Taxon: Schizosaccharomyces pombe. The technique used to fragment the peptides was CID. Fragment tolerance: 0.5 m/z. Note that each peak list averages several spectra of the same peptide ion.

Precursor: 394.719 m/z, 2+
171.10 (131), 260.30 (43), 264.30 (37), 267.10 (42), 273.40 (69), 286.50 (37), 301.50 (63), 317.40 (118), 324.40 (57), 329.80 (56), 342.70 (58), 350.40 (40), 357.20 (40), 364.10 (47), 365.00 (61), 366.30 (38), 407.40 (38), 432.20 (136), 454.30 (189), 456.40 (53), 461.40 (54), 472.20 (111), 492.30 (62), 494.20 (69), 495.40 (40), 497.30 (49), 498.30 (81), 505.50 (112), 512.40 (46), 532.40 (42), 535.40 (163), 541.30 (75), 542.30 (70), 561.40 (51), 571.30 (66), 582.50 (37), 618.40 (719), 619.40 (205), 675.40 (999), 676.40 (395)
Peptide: LGWDGLK, almost certain
Mods: none
Backbone bonds with an ion: 5 of 6
Residues whose order the peaks leave open: L6-K7
Marked peaks:
mz,ion
171.10,b2
260.30,y2
317.40,y3
357.20,b3
432.20,y4
454.30,b4-H2O
472.20,b4
618.40,y5
619.40,y5 isotope
675.40,y6
676.40,y6 isotope